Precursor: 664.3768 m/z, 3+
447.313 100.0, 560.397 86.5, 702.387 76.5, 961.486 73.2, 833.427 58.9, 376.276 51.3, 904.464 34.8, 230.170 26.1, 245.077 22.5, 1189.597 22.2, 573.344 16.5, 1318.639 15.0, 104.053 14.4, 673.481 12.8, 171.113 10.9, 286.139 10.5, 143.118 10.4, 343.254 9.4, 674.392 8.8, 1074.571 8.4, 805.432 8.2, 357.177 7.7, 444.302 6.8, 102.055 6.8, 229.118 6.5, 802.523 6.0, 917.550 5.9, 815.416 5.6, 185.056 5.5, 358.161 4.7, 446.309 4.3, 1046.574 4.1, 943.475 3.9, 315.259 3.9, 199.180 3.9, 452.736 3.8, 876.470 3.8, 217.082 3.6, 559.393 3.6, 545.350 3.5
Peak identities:
y(1) +K[TMT6plex]: 376.276
y(2) +A: 447.313
y(3) +I: 560.397
y(4) +I: 673.481
y(5) +E: 802.523
y(6) +D: 917.550
b(1) +[TMT6plex]-L: 343.254
b(2) +T: 444.302
b(3) +E: 573.344
b(4) +E: 702.387
b(5) +M: 833.427
b(6) +A: 904.464
b(7) +G: 961.486
b(8) +L: 1074.571
b(9) +D: 1189.597
b(10) +E: 1318.639
b(5)-H2O: 815.416
b(7)-H2O: 943.475
a(1): 315.259
a(3): 545.350
a(4): 674.392
a(5): 805.432
a(6): 876.470
a(8): 1046.574
internal-GL-CO: 143.118
internal-GL: 171.113
internal-DE-CO: 217.082
internal-LD: 229.118
internal-DE: 245.077
internal-GLD: 286.139
internal-AGLD: 357.177
internal-LDE: 358.161
imm(E): 102.055
imm(M): 104.053
intact tag: 230.170
Match: [TMT6plex]-LTEEMAGLDEIIAK[TMT6plex] (confidence 0.99)
PTMs: a TMT 6/10/11-plex tag on the N-terminus and a TMT 6/10/11-plex tag on K14
Chemical formula: C82[13C]8H153N17[15N]2O28S
Calculated mass: 1990.1062 Da
Intensity explained: 97%
From protein: Myosin-6 (Myh6, Q02566)
Protein positions: 980-993
Cleavage: one end was not made by the enzyme

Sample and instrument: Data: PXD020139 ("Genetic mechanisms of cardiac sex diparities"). The sample was sourced from Mus musculus. Sample details: material: heart; mixed conditions: sexes and strains or genotypes in one TMT set; fraction: 3. The digest was prepared with trypsin. The measurements used Q Exactive HF as the mass spectrometer and HCD for fragmentation.